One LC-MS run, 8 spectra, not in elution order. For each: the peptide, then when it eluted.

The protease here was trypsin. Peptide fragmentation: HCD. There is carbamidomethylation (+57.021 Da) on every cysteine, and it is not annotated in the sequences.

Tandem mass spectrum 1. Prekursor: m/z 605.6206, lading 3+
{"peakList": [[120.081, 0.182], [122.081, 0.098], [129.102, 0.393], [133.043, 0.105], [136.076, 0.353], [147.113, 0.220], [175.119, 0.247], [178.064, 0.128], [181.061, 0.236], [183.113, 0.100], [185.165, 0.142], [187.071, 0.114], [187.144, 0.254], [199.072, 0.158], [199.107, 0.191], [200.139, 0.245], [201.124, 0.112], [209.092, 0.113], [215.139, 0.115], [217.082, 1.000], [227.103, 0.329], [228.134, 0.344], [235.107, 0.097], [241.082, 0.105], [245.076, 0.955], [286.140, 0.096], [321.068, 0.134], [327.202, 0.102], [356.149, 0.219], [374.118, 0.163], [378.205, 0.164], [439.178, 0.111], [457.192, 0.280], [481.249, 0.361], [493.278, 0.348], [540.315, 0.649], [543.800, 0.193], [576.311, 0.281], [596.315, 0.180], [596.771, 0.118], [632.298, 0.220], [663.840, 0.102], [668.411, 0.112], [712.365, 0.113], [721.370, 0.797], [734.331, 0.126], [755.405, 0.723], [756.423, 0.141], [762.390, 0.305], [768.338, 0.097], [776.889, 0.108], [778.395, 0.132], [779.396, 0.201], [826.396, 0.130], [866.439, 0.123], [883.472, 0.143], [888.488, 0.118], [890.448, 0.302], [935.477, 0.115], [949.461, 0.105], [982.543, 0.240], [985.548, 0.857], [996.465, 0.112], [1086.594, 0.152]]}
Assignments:
129.102,y1-H2O
136.076,imm Y
147.113,y1
199.107,int(TP)
209.092,int(EP-H2O)
217.082,a2
227.103,int(EP)
245.076,b2
374.118,b3
457.192,int(PEET)
481.249,y13 3+
493.278,y9 2+
540.315,y5
543.800,y10 2+
663.840,y12-H2O 2+
668.411,y6
712.365,y13-H2O 2+
721.370,y13 2+
776.889,y14-H2O 2+
888.488,y8
985.548,y9
1086.594,y10
Leading candidate: DEEPEETPGYKPPAQK
Conf.: secure, 99%
Retention time: 35.4 min

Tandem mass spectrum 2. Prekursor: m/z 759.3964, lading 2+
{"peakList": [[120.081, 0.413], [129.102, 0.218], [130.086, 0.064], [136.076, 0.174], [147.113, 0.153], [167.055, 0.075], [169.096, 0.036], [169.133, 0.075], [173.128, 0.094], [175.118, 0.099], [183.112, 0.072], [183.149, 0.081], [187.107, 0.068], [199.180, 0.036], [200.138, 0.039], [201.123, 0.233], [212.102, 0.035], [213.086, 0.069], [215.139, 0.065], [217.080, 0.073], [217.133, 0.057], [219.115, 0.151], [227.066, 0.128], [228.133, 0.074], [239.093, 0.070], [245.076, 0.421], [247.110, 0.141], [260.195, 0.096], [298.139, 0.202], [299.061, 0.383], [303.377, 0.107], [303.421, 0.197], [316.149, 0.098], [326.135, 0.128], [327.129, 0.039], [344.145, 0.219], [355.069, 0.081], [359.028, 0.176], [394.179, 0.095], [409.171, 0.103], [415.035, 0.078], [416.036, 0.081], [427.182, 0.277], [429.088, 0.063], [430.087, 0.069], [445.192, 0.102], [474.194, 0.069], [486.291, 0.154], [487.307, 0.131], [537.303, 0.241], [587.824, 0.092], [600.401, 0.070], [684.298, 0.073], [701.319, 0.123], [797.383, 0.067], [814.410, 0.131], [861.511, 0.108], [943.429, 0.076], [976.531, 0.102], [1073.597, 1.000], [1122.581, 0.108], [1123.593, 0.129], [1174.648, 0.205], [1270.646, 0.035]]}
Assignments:
120.081,imm F
129.102,y1-H2O
130.086,y1-NH3
147.113,y1
173.128,int(VT-CO)
183.112,int(VT-H2O)
200.138,int(LN-CO)
201.123,int(VT)
213.086,int(PN(deam))
217.080,a2
227.066,b2-H2O
228.133,int(LN)
245.076,b2
260.195,y2
316.149,a3
326.135,b3-H2O
327.129,int(PN(deam)N)
344.145,b3
427.182,b4-H2O
445.192,b4
474.194,int(PN(deam)NF)
537.303,y9 2+
587.824,y10 2+
600.401,y5
701.319,int(PN(deam)NFLN)
861.511,y7
976.531,y8
1073.597,y9
1174.648,y10
Leading candidate: EDVTPN(deam)NFLNILK
Conf.: probable, 95%
Retention time: 73.6 min

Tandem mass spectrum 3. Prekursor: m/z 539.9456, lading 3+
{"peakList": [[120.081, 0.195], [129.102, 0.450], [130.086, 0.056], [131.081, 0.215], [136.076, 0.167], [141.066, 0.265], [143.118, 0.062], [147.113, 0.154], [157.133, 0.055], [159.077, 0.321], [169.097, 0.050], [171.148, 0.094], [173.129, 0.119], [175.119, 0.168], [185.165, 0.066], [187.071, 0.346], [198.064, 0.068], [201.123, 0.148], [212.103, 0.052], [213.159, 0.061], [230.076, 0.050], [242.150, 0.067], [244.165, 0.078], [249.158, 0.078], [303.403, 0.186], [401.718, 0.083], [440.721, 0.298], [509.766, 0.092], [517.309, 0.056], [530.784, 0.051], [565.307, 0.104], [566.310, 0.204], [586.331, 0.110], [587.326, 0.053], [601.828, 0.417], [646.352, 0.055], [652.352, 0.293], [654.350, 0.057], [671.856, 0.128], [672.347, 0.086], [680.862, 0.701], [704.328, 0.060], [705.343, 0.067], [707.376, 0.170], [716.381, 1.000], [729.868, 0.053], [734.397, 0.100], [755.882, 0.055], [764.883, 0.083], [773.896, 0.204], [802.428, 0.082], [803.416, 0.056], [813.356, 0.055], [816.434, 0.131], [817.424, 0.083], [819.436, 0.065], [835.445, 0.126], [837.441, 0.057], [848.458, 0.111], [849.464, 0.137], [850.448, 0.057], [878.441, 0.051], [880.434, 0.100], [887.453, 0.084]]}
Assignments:
159.077,a2
175.119,y1
187.071,b2
242.150,int(IQ)
509.766,y8 2+
517.309,y4
566.310,y9 2+
601.828,y10 2+
646.352,y5
652.352,y11 2+
671.856,y12-H2O 2+
672.347,y12-NH3 2+
680.862,y12 2+
707.376,y13-H2O 2+
716.381,y13 2+
764.883,y14-H2O 2+
773.896,y14 2+
Leading candidate: ADAGTALTRDEIQTR
Conf.: secure, 99%
Retention time: 51.7 min

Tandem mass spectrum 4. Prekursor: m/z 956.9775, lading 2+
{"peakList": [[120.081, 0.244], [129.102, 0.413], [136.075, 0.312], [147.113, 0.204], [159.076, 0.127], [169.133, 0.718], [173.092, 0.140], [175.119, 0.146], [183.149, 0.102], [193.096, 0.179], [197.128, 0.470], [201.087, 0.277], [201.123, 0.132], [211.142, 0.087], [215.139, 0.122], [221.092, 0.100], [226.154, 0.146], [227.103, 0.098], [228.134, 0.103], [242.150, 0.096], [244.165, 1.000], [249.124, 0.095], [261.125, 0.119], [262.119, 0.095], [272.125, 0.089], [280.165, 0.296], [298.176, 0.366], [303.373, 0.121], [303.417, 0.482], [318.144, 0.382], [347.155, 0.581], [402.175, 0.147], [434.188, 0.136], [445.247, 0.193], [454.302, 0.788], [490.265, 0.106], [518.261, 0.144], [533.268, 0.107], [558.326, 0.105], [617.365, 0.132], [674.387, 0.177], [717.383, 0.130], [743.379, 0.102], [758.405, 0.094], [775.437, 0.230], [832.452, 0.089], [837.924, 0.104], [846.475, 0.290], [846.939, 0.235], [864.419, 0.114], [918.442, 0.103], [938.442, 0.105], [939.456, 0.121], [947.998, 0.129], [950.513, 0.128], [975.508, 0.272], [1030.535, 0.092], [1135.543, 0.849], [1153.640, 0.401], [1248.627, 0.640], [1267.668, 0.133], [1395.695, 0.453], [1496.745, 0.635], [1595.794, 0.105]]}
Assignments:
120.081,imm F
129.102,y1-H2O
136.075,imm Y
147.113,y1
159.076,int(TG)
169.133,int(PV-CO)
173.092,int(AT)
183.149,int(PL-CO)
193.096,a2
197.128,int(PV)
201.087,int(EA)
201.123,int(VT)
211.142,int(PL)
221.092,b2
226.154,y2-H2O
244.165,y2
249.124,int(TF)
261.125,int(YP)
280.165,int(PVT-H2O)
298.176,int(PVT)
318.144,b3
445.247,int(PVTF)
454.302,y4
490.265,a5
518.261,b5
558.326,int(PVTFL)
617.365,y5
674.387,y6
758.405,y7-NH3
775.437,y7
837.924,y15-H2O 2+
846.475,y8
846.939,y15 2+
938.442,b8
975.508,y9
1135.543,y10
1248.627,y11
1395.695,y12
1496.745,y13
Leading candidate: GYPVTFLCEATGYPLPK
Conf.: secure, 99%
Retention time: 70.6 min

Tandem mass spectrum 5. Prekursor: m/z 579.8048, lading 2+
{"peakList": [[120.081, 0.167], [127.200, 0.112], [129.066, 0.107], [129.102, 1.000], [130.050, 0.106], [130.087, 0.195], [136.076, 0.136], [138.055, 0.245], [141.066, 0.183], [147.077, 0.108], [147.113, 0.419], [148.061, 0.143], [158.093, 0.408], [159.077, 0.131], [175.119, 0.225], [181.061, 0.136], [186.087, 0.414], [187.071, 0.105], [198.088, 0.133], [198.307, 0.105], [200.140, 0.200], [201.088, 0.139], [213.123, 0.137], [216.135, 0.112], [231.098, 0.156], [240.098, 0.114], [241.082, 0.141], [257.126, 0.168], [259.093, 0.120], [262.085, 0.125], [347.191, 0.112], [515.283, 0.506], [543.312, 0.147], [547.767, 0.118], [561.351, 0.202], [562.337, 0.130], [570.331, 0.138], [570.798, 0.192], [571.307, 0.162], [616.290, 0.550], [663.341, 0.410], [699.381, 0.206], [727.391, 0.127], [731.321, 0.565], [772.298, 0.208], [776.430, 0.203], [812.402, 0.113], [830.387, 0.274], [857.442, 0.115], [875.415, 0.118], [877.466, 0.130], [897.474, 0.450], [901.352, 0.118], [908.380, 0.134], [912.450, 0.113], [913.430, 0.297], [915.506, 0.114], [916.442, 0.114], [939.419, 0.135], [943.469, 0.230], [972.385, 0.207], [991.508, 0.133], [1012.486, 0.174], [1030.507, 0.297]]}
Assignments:
129.102,y1-H2O
130.087,y1-NH3
147.113,y1
216.135,b2
347.191,y3
543.312,b5
570.798,precursor-H2O 2+
616.290,y6
731.321,y7
812.402,b8
830.387,y8
943.469,y9
1012.486,b10
1030.507,y10
Leading candidate: KSLVN(deam)GPDAEK
Conf.: secure, 99%
Retention time: 7.4 min

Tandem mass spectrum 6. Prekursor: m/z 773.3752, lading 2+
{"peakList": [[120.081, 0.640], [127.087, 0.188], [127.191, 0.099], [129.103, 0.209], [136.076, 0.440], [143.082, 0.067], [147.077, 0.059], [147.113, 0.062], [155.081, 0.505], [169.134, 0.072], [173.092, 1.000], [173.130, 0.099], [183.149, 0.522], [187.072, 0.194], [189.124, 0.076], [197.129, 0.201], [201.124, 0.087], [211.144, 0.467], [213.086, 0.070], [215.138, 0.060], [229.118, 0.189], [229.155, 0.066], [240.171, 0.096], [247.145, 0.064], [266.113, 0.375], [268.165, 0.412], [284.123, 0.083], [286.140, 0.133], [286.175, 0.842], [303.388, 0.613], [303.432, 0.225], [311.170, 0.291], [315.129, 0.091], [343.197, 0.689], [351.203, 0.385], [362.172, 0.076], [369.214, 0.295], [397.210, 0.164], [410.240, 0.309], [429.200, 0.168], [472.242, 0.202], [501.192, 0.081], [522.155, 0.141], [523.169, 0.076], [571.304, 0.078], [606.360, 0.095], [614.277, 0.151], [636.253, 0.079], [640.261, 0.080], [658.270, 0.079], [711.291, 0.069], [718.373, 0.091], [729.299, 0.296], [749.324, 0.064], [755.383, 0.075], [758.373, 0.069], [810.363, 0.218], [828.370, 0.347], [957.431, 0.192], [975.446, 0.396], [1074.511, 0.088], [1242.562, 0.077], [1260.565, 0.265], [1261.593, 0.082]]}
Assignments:
120.081,imm F
143.082,b2
189.124,y2
266.113,int(EGP-H2O)
268.165,y3-H2O
284.123,int(EGP)
286.140,int(VEG)
286.175,y3
315.129,b4
343.197,y4
362.172,int(DVF)
397.210,int(EGPL)
472.242,y5
501.192,b6
571.304,y6
614.277,b7
711.291,b8-H2O
718.373,y7
729.299,b8
810.363,b9-H2O
828.370,b9
957.431,b10-H2O
975.446,b10
1074.511,b11
1242.562,b13-H2O
1260.565,b13
Leading candidate: AAGDGELDVFVEGPLG
Conf.: secure, 99%
Retention time: 77.4 min

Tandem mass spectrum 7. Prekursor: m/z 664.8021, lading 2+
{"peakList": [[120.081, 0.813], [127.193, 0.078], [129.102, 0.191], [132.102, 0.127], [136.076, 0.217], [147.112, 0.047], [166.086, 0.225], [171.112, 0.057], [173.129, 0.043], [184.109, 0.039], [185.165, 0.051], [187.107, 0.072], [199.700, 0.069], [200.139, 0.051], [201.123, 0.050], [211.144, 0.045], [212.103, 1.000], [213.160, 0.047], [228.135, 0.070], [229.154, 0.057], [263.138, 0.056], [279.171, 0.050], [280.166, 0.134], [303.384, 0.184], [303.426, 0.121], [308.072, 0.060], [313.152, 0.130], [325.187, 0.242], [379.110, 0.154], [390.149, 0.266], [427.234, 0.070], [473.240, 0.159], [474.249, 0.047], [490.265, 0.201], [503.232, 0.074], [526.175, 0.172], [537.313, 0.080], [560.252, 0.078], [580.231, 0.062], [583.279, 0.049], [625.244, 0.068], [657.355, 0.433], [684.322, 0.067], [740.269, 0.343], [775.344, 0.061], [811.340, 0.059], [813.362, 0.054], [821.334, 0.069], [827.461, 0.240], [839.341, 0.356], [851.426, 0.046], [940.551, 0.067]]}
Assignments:
120.081,imm F
166.086,y1
279.171,y2
308.072,b2
325.187,int(PNL)
379.110,b3
473.240,y4-NH3
490.265,y4
526.175,b4
625.244,b5
740.269,b6
775.344,b7-CH4SO
821.334,b7-H2O
839.341,b7
Leading candidate: CM(ox)AFVDVPNLF
Conf.: secure, 99%
Retention time: 77.4 min

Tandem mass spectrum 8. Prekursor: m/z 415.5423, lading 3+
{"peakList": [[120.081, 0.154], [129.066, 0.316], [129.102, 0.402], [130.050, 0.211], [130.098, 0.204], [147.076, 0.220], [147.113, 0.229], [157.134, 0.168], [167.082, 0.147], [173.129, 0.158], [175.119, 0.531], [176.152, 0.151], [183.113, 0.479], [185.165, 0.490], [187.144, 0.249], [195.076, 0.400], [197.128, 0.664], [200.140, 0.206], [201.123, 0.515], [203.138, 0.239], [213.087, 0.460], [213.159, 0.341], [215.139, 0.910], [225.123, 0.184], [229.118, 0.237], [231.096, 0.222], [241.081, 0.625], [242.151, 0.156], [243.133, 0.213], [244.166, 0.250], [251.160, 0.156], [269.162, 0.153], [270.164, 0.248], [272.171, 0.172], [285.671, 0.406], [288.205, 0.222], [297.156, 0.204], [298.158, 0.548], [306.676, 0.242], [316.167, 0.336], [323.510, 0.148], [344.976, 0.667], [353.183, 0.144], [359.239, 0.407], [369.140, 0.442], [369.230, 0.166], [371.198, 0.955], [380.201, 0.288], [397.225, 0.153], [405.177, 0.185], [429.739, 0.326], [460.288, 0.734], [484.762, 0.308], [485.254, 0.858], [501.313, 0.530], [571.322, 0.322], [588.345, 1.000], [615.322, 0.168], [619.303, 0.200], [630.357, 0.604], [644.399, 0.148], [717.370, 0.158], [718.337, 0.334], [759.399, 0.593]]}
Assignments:
129.102,y1-H2O
147.113,y1
231.096,a2
241.081,b2-H2O
244.166,y2
251.160,y4 2+
306.676,y5-H2O 2+
369.140,b3-H2O
371.198,y6-H2O 2+
380.201,y6 2+
429.739,y7 2+
484.762,y8-H2O 2+
485.254,y8-NH3 2+
501.313,y4
630.357,y5
759.399,y6
Leading candidate: EEQVEETRPK
Conf.: secure, 99%
Retention time: 24.4 min